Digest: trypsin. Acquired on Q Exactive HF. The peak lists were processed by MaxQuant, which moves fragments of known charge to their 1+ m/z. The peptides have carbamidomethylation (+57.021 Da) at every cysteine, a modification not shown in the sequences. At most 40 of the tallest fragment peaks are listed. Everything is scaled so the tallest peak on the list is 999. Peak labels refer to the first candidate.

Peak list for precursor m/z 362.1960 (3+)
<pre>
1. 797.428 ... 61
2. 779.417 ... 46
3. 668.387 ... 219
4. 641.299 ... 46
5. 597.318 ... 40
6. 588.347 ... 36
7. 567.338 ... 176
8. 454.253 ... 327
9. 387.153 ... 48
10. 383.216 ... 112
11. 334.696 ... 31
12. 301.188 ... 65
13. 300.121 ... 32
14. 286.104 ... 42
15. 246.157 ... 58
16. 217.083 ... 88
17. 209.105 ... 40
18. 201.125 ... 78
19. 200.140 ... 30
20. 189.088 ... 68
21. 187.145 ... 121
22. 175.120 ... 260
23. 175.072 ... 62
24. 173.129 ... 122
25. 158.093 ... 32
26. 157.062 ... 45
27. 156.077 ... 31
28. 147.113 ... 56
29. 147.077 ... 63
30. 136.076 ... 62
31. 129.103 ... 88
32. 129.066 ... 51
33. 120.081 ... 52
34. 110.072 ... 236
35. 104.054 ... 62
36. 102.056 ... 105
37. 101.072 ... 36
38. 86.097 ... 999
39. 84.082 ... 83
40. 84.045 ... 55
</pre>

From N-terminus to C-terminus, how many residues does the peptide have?
Number of residues: 10.

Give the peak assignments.
  84.045 immonium E-H2O
  86.097 immonium L/I
  102.056 immonium E
  110.072 immonium H
  147.077 int. SS-CO
  157.062 int. SS-H2O
  158.093 y1-NH3
  173.129 a2
  175.072 int. SS
  175.120 y1
  189.088 int. SE-CO
  201.125 b2
  209.105 int. AH
  217.083 int. SE
  246.157 y2
  334.696 y6²⁺
  383.216 y3
  454.253 y4
  567.338 y5
  668.387 y6
  779.417 y7-H2O
  797.428 y7

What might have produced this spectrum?
LSSETIAHAR (secure)

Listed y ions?
y1, y2, y3, y4, y5, y6 and y7.

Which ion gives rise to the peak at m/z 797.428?
m/z 797.428, ion y7, the last 7 residues (ETIAHAR), charge 1+.